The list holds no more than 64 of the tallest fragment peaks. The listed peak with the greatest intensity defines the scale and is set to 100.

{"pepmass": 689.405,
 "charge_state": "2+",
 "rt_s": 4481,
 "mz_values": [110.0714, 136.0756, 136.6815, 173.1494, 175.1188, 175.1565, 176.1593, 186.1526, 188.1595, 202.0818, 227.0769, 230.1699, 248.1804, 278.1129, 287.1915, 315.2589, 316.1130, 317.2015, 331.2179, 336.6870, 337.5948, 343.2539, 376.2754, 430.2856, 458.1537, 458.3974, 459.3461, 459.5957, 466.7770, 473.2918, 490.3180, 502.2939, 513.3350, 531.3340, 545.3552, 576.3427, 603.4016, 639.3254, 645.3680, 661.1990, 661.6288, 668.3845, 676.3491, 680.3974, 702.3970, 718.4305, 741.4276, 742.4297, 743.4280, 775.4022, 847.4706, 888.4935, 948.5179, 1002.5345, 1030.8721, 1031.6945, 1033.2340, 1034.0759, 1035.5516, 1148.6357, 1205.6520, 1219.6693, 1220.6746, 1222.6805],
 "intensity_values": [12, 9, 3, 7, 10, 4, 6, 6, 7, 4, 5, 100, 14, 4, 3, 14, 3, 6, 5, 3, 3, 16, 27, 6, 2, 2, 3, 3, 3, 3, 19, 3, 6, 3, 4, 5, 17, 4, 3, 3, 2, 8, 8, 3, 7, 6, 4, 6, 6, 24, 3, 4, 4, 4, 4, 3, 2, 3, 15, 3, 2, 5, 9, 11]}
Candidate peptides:
1. [TMT6plex]-ISTEDINK[TMT6plex]: very strong
Elemental formula: C54[13C]8H106N12[15N]2O20
Backbone bonds with an ion: 7 of 7
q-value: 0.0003
From protein: Cyclin-dependent kinase 16 (Cdk16, Q04735)
Residues: 109-116
Measured neutral mass: 1376.795 Da
Ions assigned:
| m/z | ion |
|---|---|
| 230.1699 | tag ion |
| 315.2589 | a1 |
| 343.2539 | b1 |
| 376.2754 | y1 |
| 430.2856 | b2 |
| 473.2918 | y2-NH3 |
| 490.3180 | y2 |
| 531.3340 | b3 |
| 603.4016 | y3 |
| 680.3974 | parent-H2O²⁺ |
| 718.4305 | y4 |
| 775.4022 | b5 |
| 847.4706 | y5 |
| 888.4935 | b6 |
| 948.5179 | y6 |
| 1002.5345 | b7 |
| 1035.5516 | y7 |

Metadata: The origin of the sample is Mus musculus. Sample details: material: primary lung fibroblasts; tmt channels: control, hypoosmotic, hyperosmotic, low temperature, high temperature (duplicates) mixed in one run. Digestion protease: trypsin. The instrument was Q Exactive, and the fragmentation method was HCD.